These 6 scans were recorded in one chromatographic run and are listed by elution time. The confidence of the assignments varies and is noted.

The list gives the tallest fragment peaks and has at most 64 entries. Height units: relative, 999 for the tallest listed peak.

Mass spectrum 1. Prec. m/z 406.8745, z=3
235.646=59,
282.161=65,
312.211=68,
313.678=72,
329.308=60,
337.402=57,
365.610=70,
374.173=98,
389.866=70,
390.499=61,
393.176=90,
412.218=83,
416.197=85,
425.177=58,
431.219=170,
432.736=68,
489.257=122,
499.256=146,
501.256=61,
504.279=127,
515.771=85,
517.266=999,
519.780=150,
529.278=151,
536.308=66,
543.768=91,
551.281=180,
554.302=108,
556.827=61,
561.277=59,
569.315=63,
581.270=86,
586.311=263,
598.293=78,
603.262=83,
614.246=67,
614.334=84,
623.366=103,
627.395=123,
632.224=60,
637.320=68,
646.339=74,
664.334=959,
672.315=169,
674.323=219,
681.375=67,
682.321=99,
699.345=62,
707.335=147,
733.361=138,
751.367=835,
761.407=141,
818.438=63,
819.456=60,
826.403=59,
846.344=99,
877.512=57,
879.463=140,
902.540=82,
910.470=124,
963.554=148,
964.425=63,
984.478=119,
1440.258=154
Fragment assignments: none made
Ranking: none found
Observed mass: 1217.602 Da

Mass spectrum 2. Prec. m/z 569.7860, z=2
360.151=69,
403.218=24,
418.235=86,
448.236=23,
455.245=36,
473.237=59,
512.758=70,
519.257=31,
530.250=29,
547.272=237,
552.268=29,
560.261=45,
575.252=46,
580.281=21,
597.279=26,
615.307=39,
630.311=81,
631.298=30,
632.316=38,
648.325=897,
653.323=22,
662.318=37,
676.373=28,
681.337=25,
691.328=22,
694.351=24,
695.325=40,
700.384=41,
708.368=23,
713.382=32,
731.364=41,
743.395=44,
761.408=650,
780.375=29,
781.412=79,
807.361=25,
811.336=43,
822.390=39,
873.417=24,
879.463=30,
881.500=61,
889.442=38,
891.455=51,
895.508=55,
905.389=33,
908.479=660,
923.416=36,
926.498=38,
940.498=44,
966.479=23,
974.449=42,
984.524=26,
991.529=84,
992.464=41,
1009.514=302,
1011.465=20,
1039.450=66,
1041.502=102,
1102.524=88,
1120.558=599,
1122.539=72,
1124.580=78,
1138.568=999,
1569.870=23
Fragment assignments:
418.235 y3
547.272 y4
648.325 y5
761.408 y6
908.479 y7
1009.514 y8
992.464 b8
530.250 y4-NH3
630.311 y5-H2O
631.298 y5-NH3
743.395 y6-H2O
891.455 y7-NH3
991.529 y8-H2O
360.151 b3-H2O
473.237 b4-H2O
974.449 b8-H2O
1138.568 precursor
Ranking:
* ETFLTERDK 99%
Elemental formula: C49H79N13O18 | Theoretical neutral mass: 1137.5666 Da | Matched intensity: 64% | Organism: Homo sapiens | Observed mass: 1137.557 Da | Residues the ladder does not order: R7-D8

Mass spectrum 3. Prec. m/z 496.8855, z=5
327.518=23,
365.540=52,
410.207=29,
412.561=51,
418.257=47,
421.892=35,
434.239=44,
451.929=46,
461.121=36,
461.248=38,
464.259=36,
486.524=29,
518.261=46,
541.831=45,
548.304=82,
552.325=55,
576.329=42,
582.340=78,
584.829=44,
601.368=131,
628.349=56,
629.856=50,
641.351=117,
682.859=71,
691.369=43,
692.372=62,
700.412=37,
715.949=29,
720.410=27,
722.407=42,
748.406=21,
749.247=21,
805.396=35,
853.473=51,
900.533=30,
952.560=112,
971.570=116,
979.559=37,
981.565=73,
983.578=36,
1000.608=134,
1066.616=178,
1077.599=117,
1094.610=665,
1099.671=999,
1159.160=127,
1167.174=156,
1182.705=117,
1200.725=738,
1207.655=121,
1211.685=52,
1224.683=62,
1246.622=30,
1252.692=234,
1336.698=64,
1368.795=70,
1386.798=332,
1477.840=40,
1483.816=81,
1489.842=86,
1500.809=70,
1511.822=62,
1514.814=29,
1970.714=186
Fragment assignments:
1000.608 y7
1099.671 y8
1200.725 y9
1386.798 y10
434.239 b7^2
1094.610 b9
365.540 b9^3
691.369 b11^2
461.248 b11^3
983.578 y7-NH3
541.831 y8-NH3^2
1182.705 y9-H2O
1368.795 y10-H2O
1483.816 y11-NH3
722.407 b6-NH3
682.859 b11-NH3^2
1066.616 a9
Ranking:
* SKRNPRQINWTVLYRRKHK 90%
Elemental formula: C110H182N40O26 | Theoretical neutral mass: 2479.4149 Da | Matched intensity: 54% | Organism: Homo sapiens | Observed mass: 2479.391 Da | Residues the ladder does not order: S1-Q7, I8-N9, L13-K19

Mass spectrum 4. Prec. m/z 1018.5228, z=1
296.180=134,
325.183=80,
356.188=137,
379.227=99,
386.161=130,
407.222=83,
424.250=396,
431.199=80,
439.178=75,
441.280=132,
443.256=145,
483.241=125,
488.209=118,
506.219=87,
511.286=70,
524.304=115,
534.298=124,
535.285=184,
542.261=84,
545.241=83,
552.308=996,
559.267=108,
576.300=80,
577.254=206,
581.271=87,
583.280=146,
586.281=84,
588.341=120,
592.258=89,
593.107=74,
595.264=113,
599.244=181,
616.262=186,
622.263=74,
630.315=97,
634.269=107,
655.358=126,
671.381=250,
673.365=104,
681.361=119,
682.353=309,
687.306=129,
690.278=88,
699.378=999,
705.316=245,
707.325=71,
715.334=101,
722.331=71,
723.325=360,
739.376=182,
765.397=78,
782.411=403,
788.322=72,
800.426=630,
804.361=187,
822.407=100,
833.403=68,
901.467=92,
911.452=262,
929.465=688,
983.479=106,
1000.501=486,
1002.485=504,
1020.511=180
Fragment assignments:
595.264 y5
723.325 y6
822.407 y7
424.250 b4
552.308 b5
699.378 b6
800.426 b7
929.465 b8
577.254 y5-H2O
705.316 y6-H2O
407.222 b4-NH3
534.298 b5-H2O
535.285 b5-NH3
681.361 b6-H2O
682.353 b6-NH3
782.411 b7-H2O
911.452 b8-H2O
671.381 a6
901.467 a8
1000.501 precursor-H2O
356.188 internal VQQ
506.219 internal QFTE
Ranking:
* PVVQQFTEA 98%
Elemental formula: C46H71N11O15 | Theoretical neutral mass: 1017.5131 Da | Matched intensity: 59% | Organism: Homo sapiens | Observed mass: 1017.516 Da | Residues the ladder does not order: P1-V2

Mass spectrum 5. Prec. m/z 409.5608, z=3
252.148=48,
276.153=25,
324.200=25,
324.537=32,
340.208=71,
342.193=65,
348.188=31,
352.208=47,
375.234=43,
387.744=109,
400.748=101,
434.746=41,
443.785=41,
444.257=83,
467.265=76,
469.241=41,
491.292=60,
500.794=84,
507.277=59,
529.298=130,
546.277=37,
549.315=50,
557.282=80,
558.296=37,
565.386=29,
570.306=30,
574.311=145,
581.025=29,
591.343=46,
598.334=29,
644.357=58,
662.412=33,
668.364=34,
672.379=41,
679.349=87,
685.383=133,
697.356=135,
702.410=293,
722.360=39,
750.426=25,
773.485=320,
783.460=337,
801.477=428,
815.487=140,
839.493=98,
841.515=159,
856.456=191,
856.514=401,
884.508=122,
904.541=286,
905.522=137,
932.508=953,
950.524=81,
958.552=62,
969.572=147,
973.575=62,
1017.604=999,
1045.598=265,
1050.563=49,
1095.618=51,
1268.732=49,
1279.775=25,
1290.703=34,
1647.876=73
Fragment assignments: none made
Ranking: unidentified
Observed mass: 1225.661 Da

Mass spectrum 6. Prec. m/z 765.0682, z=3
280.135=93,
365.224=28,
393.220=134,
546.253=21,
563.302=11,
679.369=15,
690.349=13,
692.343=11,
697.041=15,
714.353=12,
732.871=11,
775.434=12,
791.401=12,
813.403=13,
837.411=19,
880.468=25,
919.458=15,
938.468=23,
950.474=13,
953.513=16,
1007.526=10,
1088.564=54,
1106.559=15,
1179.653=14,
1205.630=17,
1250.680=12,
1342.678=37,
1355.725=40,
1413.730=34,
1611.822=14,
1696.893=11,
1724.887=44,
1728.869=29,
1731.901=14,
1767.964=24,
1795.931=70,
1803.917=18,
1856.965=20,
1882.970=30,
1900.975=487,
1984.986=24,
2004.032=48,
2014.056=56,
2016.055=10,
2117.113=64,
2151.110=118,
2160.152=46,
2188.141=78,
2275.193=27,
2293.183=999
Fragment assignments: none made
Ranking: no reliable match
Observed mass: 2292.183 Da
Some peaks fit a peptide that may have been co-isolated: AAHLPAEFTPAVHASLDKFLAS, charge 3, m/z 765.07; its peaks: b4 393.220, b7 690.349, y8 880.468, b9 938.468, y10 1088.564, b11 1106.559, b12 1205.630, b13 1342.678, y13 1355.725, b14 1413.730, b17 1728.869, y17 1803.917, b18 1856.965, y18 1900.975, b19 2004.032, y19 2014.056, b20 2117.113, y20 2151.110, b21 2188.141

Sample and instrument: The sample derives from Homo sapiens. The study maps the HLA class I immunopeptidome of mesothelioma to find candidate vaccine antigens such as cancer-testis antigens, endogenous retrovirus peptides and modified peptides. This deposit holds four pleural effusion cell samples, one per patient with epithelioid mesothelioma, each analysed once; there is no control group. Pleural effusion cells lysed; HLA class I complexes immunoprecipitated with W6/32 on Protein A resin, eluted with 10% acetic acid, filtered through a 5 kDa cutoff; Evosep One Whisper 20 SPD, timsTOF Pro 2 DDA with iRT peptides. Conditions of this sample: material: pleural effusion cells; clinical group: epithelioid malignant pleural mesothelioma; extract: HLA class I peptides (W6/32 immunoprecipitation). Proteolytic digestion was not part of the sample preparation. Spectrometer: Bruker Daltonics timsTOF series.